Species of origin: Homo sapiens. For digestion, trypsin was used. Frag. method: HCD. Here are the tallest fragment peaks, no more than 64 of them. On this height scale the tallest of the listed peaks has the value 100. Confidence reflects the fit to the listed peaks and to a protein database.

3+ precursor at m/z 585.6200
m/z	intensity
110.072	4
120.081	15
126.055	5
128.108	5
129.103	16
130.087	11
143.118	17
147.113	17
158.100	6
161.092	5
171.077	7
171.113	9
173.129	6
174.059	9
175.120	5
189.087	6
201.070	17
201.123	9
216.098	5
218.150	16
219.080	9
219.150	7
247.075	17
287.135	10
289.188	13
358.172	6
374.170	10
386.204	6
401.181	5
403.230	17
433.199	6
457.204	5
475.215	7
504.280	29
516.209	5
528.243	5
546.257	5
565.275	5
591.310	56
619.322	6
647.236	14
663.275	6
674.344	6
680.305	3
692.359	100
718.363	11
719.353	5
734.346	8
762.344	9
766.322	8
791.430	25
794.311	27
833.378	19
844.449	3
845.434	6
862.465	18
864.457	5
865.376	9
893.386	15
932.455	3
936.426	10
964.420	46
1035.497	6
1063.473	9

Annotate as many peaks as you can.
692.359 y7, 591.310 y6, 964.420 b8, 504.280 y5, 794.311 b6, 791.430 y8, 862.465 y9, 147.113 y1, 143.118 int. VA-CO, 403.230 y4, 247.075 b2, 129.103 y1-H2O, 218.150 y2, 120.081 F immonium, 893.386 b7, 289.188 y3, 130.087 y1-NH3, 936.426 a8, 287.135 int. TNA, 374.170 int. STNA, 171.113 int. VA, 219.080 a2, 201.123 y2-NH3, 766.322 a6, 171.077 int. TS-H2O, 674.344 y7-H2O, 189.087 int. TS, 386.204 y4-NH3, 845.434 y9-NH3, 358.172 int. TNAA, 161.092 int. TS-CO, 401.181 int. EN(+0.98)R, 516.209 int. DEN(+0.98)R, 216.098 int. TN, 844.449 y9-H2O

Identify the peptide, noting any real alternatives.
MDEN(+0.98)RFVAVTSTNAAK [0.99]